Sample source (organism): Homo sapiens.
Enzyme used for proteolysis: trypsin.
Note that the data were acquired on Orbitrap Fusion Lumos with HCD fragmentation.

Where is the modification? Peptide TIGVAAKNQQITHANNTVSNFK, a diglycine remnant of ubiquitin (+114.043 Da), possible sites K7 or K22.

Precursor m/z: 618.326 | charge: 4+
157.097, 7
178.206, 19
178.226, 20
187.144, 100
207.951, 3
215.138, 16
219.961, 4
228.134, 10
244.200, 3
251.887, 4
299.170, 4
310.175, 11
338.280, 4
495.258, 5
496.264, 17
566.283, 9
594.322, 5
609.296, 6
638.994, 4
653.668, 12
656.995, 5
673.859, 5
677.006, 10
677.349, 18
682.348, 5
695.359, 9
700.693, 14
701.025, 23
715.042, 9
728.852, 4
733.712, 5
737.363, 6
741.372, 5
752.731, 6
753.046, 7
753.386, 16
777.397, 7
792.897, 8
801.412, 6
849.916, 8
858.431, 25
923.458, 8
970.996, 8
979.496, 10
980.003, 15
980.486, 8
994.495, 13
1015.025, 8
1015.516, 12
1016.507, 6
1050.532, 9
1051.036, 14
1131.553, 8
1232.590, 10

The fragment evidence, y(6)+ at 695.359, y(9)+ at 994.495 and y(11)+ at 1232.590, agrees with K7 but not with K22. The modified site is K7, giving TIGVAAK[+114.0429]NQQITHANNTVSNFK.

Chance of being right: 99%
Assignments:
* 157.097 = int(GV)
* 187.144 = a(2)+
* 215.138 = b(2)+
* 228.134 = int(GVA)
* 299.170 = int(GVAA)
* 495.258 = y(4)+
* 566.283 = y(10)++
* 594.322 = y(5)+
* 677.006 = y(17)+++
* 677.349 = y(6)-H2O+
* 695.359 = y(6)+
* 700.693 = y(18)+++
* 701.025 = y(18)+++ 13C
* 728.852 = y(13)-NH3++
* 733.712 = y(19)+++
* 737.363 = y(13)++
* 752.731 = y(20)+++
* 792.897 = y(14)-NH3++
* 801.412 = y(14)++
* 849.916 = y(15)-NH3++
* 858.431 = y(15)++
* 923.458 = y(8)+
* 970.996 = y(16)-NH3++
* 979.496 = y(16)++
* 980.003 = b(18)-NH3++
* 994.495 = y(9)+
* 1015.025 = y(17)++
* 1050.532 = y(18)++
* 1051.036 = y(18)++ 13C
* 1131.553 = y(10)+
* 1232.590 = y(11)+